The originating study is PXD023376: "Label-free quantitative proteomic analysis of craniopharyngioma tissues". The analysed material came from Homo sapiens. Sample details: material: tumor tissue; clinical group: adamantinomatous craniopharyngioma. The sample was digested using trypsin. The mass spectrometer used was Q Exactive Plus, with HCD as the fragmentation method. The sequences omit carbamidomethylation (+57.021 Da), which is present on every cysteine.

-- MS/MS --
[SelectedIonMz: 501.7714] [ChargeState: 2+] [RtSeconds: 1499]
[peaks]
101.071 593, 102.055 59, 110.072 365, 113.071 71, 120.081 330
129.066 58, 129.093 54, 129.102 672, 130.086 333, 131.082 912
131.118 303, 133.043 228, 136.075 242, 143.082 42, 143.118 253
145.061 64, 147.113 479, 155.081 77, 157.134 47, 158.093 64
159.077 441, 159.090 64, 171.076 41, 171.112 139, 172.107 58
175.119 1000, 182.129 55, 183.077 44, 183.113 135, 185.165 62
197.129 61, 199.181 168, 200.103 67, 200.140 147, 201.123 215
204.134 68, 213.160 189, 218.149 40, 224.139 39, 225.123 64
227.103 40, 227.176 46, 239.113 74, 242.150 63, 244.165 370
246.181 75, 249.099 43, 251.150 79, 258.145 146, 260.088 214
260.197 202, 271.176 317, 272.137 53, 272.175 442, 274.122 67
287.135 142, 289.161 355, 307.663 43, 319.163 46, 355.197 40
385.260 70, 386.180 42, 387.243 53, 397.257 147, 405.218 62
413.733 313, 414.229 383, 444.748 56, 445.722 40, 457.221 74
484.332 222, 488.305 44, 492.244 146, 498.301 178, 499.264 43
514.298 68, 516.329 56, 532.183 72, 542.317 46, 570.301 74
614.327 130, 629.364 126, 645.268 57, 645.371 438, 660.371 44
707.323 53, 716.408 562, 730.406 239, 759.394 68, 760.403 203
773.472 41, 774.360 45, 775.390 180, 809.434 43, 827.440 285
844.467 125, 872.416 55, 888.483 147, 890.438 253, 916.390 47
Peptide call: SAQAFTHLK, probability 99%
Mods: none; Calculated mass: 1001.5294 Da; Share of listed intensity explained: 40%; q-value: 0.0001; Protein: Nuclear RNA export factor 1 (NXF1, Q9UBU9); Measured neutral mass: 1001.528 Da
Annotation:
m/z 131.082: a2
m/z 129.102: y1-18
m/z 101.071: immonium Q
m/z 716.408: y6
m/z 147.113: y1
m/z 159.077: b2
m/z 645.371: y5
m/z 110.072: immonium H
m/z 130.086: y1-17
m/z 120.081: immonium F
m/z 413.733: y7-18^2+
m/z 827.440: y7-17
m/z 260.197: y2
m/z 498.301: y4
m/z 397.257: y3
m/z 287.135: b3
m/z 844.467: y7
m/z 457.221: internal AFTH
m/z 499.264: internal FTHL
m/z 386.180: internal FTH